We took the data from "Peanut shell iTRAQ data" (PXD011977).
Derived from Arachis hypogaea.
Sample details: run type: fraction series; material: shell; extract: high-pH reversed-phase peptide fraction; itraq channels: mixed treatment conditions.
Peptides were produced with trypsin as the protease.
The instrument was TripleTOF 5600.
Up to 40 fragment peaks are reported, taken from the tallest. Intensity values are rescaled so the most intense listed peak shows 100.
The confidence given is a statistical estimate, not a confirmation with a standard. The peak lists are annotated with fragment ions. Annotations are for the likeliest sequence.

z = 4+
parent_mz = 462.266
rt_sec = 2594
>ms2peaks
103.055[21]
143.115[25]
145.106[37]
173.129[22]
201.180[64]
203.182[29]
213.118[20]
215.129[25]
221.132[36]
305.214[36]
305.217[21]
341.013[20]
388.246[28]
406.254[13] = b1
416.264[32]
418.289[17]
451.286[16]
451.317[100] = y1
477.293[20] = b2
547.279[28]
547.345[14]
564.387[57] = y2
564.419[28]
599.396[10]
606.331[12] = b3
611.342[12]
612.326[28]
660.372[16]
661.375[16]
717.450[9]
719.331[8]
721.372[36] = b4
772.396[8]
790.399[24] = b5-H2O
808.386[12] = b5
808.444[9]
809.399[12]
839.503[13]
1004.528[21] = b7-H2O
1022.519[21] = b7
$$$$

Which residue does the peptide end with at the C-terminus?
K, lysine.

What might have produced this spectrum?
1. [iTRAQ8plex]-TAEDSLTFLLK[iTRAQ8plex] | almost certain

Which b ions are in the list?
b1, b2, b3, b4, b5 and b7.

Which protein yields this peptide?
Carboxypeptidase (Ahy_A01g001402, A0A445EN51), residues 154 to 164 (not unique: other genes encoding it, 1).

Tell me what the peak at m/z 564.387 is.
It is y2 at m/z 564.387: the last 2 residues (LK), charge 1+.

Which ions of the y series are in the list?
y1 and y2.